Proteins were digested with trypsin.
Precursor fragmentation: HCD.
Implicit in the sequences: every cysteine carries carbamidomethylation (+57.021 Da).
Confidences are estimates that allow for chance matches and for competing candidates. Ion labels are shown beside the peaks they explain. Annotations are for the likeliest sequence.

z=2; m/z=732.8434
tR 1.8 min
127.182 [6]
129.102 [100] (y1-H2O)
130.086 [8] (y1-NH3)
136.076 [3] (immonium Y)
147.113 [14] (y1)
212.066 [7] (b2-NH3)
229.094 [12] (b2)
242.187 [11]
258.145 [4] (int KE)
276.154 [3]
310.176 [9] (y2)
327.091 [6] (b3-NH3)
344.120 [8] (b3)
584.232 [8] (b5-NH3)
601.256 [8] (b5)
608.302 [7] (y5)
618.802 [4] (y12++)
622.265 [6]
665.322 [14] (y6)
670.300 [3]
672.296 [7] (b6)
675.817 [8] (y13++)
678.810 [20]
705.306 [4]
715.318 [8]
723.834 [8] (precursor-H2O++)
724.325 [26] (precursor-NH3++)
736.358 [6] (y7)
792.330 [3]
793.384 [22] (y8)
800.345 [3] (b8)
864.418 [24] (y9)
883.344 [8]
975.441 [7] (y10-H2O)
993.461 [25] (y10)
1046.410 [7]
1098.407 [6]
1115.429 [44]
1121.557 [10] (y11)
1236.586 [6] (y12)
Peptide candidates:
  NNDKEAGAGPSNYK	0.99
Molecular formula: C60H93N19O24
Theoretical neutral mass: 1463.6641 Da
Precursor mass error: +5.6 ppm
Backbone bonds with an ion: 11 of 13
Peptide ends: one end was not made by the enzyme